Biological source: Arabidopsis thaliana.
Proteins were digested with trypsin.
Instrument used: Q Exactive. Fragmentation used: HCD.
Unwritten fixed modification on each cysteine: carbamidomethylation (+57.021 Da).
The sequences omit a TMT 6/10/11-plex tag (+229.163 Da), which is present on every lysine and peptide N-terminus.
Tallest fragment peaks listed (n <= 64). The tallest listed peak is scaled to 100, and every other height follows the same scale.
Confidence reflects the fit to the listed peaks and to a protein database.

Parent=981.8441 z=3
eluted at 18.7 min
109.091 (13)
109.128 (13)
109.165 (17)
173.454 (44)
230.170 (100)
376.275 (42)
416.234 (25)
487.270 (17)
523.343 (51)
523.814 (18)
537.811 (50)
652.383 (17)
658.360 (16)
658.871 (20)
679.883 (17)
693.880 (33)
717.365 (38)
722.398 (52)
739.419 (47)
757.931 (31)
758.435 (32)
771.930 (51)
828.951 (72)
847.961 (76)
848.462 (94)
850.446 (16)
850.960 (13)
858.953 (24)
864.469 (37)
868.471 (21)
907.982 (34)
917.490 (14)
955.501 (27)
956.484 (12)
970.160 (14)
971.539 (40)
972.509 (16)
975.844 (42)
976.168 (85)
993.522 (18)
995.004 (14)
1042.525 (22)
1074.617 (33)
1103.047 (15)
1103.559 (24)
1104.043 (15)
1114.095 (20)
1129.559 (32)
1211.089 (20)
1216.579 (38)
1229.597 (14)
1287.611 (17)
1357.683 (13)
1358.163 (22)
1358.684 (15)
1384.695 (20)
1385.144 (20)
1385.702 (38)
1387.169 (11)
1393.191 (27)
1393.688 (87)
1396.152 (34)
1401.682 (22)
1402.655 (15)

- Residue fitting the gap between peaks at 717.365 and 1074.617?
  Taking the difference yields 357.252, in agreement with lysine (K) with a TMT 6/10/11-plex tag, residue mass 357.258.

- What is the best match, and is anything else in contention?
  GEATEKPSGAGVNASSSSESEFK
P(correct): 99%

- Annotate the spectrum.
  376.275 is y1, 523.343 is y2, 652.383 is y3, 739.419 is y4, 868.471 is y5, 955.501 is y6, 1042.525 is y7, 1129.559 is y8, 1216.579 is y9, 1287.611 is y10, 1401.682 is y11, 1114.095 is y18^2+, 416.234 is b2, 487.270 is b3, 717.365 is b5, 1074.617 is b6, 537.811 is b6^2+, 658.360 is b9^2+, 693.880 is b10^2+, 722.398 is b11^2+, 771.930 is b12^2+, 828.951 is b13^2+, 864.469 is b14^2+, 907.982 is b15^2+, 995.004 is b17^2+, 1103.047 is b19^2+, 1211.089 is b21^2+, 850.446 is y5-H2O, 975.844 is precursor-H2O^3+, 976.168 is precursor-NH3^3+, 230.170 is intact tag, 1103.559 is b19^2+ iso1

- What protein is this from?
  Phosphatidylinositol 3,4,5-trisphosphate 3-phosphatase and protein-tyrosine-phosphatase PTEN2A (PTEN2A, Q9LT75), residues 569 to 591 (other genes whose proteins hold it: 1).